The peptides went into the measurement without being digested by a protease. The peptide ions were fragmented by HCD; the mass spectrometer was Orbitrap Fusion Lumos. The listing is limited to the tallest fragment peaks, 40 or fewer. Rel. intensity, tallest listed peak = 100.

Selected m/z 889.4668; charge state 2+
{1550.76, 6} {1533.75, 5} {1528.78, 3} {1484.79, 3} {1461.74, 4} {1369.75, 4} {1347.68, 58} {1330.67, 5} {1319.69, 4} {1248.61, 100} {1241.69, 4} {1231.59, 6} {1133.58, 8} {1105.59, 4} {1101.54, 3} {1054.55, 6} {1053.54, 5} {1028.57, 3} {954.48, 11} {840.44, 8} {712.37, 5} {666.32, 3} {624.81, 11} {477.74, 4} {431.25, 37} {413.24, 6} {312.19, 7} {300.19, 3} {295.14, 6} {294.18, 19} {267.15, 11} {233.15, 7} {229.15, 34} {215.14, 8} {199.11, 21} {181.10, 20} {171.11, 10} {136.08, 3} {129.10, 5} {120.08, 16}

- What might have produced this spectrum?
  {"FFNGANVRQVDVPTLT": 0.99}

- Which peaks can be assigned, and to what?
  233.15 = y2, 431.25 = y4, 1028.57 = y9, 1241.69 = y11, 1369.75 = y13, 295.14 = b2, 1133.58 = b10, 1248.61 = b11, 624.81 = b11(2+), 1347.68 = b12, 215.14 = y2-18, 413.24 = y4-18, 1231.59 = b11-17, 1330.67 = b12-17, 267.15 = a2, 1105.59 = a10, 1319.69 = a12, 171.11 = internal PT-28, 181.10 = internal PT-18, 199.11 = internal PT, 294.18 = internal PTL-18, 312.19 = internal PTL, 120.08 = F immonium

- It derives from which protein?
  ATP synthase F(1) complex subunit delta, mitochondrial (ATP5F1D, P30049), residues 49 to 64.

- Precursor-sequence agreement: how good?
  Compared with the calculated m/z (889.4652), the error amounts to +1.8 ppm.

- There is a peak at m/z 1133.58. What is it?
  Peak at m/z 1133.58, assigned b10: the first 10 residues (FFNGANVRQV), charge 1+.